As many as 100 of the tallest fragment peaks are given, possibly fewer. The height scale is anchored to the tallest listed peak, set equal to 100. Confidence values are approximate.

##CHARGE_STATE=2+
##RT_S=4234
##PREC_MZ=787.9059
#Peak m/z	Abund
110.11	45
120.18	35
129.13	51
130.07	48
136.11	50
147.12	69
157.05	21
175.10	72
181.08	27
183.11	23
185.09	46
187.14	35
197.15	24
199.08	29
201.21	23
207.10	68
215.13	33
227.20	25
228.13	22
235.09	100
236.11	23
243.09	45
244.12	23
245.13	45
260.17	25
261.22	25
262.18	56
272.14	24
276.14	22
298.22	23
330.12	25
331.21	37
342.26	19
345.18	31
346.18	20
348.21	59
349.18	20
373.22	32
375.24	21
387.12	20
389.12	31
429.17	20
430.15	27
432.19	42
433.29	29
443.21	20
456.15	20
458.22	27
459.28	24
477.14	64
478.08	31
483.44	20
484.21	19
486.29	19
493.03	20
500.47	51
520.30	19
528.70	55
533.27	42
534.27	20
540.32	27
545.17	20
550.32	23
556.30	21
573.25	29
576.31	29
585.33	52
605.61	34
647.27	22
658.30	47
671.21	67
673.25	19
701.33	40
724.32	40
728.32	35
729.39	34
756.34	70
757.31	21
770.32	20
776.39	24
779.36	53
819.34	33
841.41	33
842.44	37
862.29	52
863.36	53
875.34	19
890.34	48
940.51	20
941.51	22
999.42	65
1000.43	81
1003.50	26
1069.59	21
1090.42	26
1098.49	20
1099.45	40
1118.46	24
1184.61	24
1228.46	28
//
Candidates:
1. SFIEVHSEITGLDK: firm
PTMs: none
Molecular formula: C70H111N17O24
Share of listed intensity explained: 27%
Bonds covered: 10 of 13
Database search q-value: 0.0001
Interpreted peaks:
- y1, 147.12
- y2, 262.18
- y3, 375.24
- y4, 432.19
- y5, 533.27
- y8, 862.29
- y9, 999.42
- y9²⁺, 500.47
- y10, 1098.49
- b2, 235.09
- b3, 348.21
- b4, 477.14
- b5, 576.31
- y1-H2O, 129.13
- b3-H2O, 330.12
- a2, 207.10
- immonium H, 110.11
- immonium F, 120.18
- y5+i, 534.27

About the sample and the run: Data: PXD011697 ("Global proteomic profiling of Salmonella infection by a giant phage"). This one is from Salmonella phage SPN3US. Recorded for this sample: material: cells; medium: M9CA medium with glucose. enzyme=trypsin. Spectra from Orbitrap Fusion Lumos. The fragment scans are low resolution (about ±0.5 m/z).